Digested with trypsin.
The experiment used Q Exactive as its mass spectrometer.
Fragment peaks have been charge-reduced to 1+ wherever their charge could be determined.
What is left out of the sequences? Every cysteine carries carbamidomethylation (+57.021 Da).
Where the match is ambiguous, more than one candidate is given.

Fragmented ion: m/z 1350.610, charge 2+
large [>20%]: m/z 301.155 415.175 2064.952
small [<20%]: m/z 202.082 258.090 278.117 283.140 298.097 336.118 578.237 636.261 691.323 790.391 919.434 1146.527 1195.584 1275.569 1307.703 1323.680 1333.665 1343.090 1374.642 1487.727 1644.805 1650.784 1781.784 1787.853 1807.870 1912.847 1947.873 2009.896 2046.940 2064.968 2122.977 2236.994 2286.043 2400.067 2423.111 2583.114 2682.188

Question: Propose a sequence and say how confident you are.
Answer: NSVYGDPCYGTYKYIEVLYHCV
Match probability: 99%
Alternatives: nothing close

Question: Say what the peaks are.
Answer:
b2	202.082
int PC	258.090
y2	278.117
b3-H2O	283.140
int HC	298.097
int YGD	336.118
y3	415.175
y4	578.237
b6	636.261
y5	691.323
y6	790.391
y7	919.434
y9	1195.584
y10	1323.680
y13	1644.805
b15	1781.784
y14	1807.870
b17	2009.896
y16-H2O	2046.940
y16	2064.952
b18	2122.977
y18	2236.994
b19	2286.043
y19	2400.067
b20	2423.111
b21	2583.114